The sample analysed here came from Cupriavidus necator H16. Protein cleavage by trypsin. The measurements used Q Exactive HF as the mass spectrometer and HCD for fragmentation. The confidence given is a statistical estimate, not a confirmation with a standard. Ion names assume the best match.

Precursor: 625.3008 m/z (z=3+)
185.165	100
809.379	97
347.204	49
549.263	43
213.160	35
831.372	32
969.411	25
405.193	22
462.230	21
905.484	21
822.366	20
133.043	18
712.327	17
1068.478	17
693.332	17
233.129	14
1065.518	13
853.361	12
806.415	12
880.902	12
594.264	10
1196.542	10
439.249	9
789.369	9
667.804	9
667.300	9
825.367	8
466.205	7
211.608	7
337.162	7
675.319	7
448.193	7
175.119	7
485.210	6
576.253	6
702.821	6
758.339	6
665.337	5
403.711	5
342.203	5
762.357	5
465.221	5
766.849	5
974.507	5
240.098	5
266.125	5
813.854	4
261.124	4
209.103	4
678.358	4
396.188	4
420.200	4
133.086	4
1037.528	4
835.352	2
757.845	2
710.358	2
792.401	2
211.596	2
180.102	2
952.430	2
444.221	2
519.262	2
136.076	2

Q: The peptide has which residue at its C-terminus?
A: Arginine, i.e. R.

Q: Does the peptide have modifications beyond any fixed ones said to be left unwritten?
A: Modified: yes (carbamidomethylation on C9 and deamidation on N13).

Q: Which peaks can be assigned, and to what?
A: [(175.119, "y1 +R"), (347.204, "y3 +AT"), (462.230, "y4 +N[+0.9840]"), (549.263, "y5 +S"), (712.327, "y6 +Y"), (809.379, "y7 +P"), (405.193, "y7²⁺"), (969.411, "y8 +C[+57.0215]"), (485.210, "y8²⁺"), (1068.478, "y9 +V"), (1196.542, "y10 +Q"), (667.300, "y11²⁺ +H"), (702.821, "y12²⁺ +A"), (766.849, "y13²⁺ +Q"), (831.372, "y14²⁺ +E"), (880.902, "y15²⁺ +V"), (213.160, "b2 +LV"), (342.203, "b3 +E"), (678.358, "b6 +QAH"), (806.415, "b7 +Q"), (403.711, "b7²⁺"), (905.484, "b8 +V"), (1065.518, "b9 +C[+57.0215]"), (444.221, "y4-H2O"), (396.188, "y7-H2O²⁺"), (757.845, "y13-H2O²⁺"), (758.339, "y13-NH3²⁺"), (822.366, "y14-H2O²⁺"), (185.165, "a2"), (209.103, "int. AH"), (233.129, "int. PY-CO"), (261.124, "int. PY"), (266.125, "int. HQ"), (337.162, "int. QAH"), (465.221, "int. QAHQ"), (466.205, "int. EQAH"), (133.043, "immonium C(cam)"), (136.076, "immonium Y"), (667.804, "y11²⁺ isotope")]

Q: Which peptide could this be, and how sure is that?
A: LVEQAHQVC[+57.0215]PYSN[+0.9840]ATR
Reliability: 99%

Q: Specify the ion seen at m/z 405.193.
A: For m/z 405.193, the assignment is y7²⁺: the last 7 residues (PYSNATR), charge 2+.

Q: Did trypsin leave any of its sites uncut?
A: It has none.

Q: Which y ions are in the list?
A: y1, y3, y4, y5, y6, y7, y8, y9, y10, y11, y12, y13, y14 and y15.